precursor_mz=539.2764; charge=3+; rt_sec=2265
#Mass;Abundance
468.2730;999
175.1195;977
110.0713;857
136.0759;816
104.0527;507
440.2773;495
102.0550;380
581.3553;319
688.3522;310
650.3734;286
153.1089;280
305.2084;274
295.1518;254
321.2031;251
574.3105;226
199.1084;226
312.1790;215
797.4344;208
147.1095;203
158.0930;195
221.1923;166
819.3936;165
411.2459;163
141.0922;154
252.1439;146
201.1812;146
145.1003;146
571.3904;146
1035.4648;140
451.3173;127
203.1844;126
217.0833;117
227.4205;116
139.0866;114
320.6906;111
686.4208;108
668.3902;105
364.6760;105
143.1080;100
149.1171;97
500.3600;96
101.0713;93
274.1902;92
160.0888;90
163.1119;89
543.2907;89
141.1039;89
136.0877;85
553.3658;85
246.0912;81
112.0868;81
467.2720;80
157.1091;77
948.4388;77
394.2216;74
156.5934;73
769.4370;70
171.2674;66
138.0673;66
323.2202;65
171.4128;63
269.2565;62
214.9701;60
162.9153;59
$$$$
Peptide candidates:
1) (+304.21)-YLSEMNYVHR	99%
Modified residues: an iTRAQ 8-plex tag on the N-terminus; Molecular formula: C65[13C]7H110N19[15N]O20S; Precursor error: -3.6 ppm; Matched intensity: 66%; Neutral mass: 1614.807 Da; Residues whose order the peaks leave open: none
Assigned peaks: 175.12 [y1 +R] | 312.18 [y2 +H] | 156.59 [y2^2] | 411.25 [y3 +V] | 574.31 [y4 +Y] | 688.35 [y5 +N] | 819.39 [y6 +M] | 948.44 [y7 +E] | 1035.46 [y8 +S] | 468.27 [b1 +(+304.21)-Y] | 581.36 [b2 +L] | 668.39 [b3 +S] | 797.43 [b4 +E] | 157.11 [y1-18] | 158.09 [y1-17] | 295.15 [y2-17] | 394.22 [y3-17] | 650.37 [b3-18] | 440.28 [a1] | 553.37 [a2] | 769.44 [a4] | 217.08 [internal SE] | 246.09 [internal MN] | 102.06 [imm(E)] | 104.05 [imm(M)] | 110.07 [imm(H)] | 112.09 [imm(R-17)] | 136.08 [imm(Y)]

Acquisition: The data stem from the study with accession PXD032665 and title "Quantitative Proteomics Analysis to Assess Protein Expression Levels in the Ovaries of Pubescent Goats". Taxonomy: Capra hircus. Conditions of this sample: strain: Anhui white goat; material: ovary; itraq mix: prepubertal and pubertal ovaries. Enzyme used for proteolysis: trypsin. MS/MS acquired on Q Exactive HF.